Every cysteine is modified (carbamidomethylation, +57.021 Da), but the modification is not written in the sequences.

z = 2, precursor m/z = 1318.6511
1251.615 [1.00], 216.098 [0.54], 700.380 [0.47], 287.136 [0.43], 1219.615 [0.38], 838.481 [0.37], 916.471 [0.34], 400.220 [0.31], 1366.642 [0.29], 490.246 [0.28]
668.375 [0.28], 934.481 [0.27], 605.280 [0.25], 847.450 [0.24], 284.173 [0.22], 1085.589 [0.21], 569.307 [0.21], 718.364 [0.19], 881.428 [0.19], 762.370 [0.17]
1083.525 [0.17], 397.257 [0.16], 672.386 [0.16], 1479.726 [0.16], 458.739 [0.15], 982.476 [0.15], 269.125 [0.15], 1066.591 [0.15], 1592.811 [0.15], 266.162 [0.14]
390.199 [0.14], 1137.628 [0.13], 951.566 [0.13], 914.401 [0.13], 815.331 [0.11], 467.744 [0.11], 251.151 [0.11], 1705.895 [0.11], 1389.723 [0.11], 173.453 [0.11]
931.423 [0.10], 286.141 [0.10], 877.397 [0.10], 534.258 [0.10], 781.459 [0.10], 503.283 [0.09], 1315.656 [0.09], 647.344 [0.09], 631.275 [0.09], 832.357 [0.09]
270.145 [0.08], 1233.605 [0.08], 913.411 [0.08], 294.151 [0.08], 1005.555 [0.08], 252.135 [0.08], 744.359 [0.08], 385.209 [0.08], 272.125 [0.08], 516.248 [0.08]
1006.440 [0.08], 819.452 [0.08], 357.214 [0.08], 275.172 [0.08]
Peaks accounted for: 605.280 y5, 718.364 y6 +I, 881.428 y7 +Y, 982.476 y8 +T, 1083.525 y9 +T, 1251.615 y11 +PA, 1366.642 y12 +D, 1479.726 y13 +I, 1592.811 y14 +L, 1705.895 y15 +I, 216.098 b2 +NT, 287.136 b3 +A, 400.220 b4 +L, 832.357 b8, 931.423 b9 +V, 357.214 y3-H2O, 1233.605 y11-H2O, 269.125 b3-H2O, 815.331 b8-NH3, 913.411 b9-H2O, 914.401 b9-NH3, 252.135 int. PAT-H2O, 270.145 int. PAT, 272.125 int. DGV, 385.209 int. DGVI, 534.258 int. PATTY, 647.344 int. PATTYI
Putative peptide: NTALMEDGVILIDPATTYIDDEVK
Posterior probability: 99%
PTMs: none
Calculated mass: 2635.2939 Da
Precursor error: -2.4 ppm
Explained intensity: 46%
Bond coverage: 14 of 23
Protein match: Bifunctional protein GlmU (glmU, Q8RHM3)
Location: 240-263
Protein's organism: Fusobacterium nucleatum
Stretches of unproven order: N1-T2, M5-G8, P14-A15, D20-K24

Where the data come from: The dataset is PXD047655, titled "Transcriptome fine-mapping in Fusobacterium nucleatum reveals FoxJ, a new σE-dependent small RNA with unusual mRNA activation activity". Sample species: Fusobacterium nucleatum subsp. nucleatum ATCC 23726. Recorded for this sample: strain: ATCC 23726; material: cells; genome: NZ_CP028109.1. The digestion used trypsin. Which instrument and fragmentation? Orbitrap Fusion and HCD.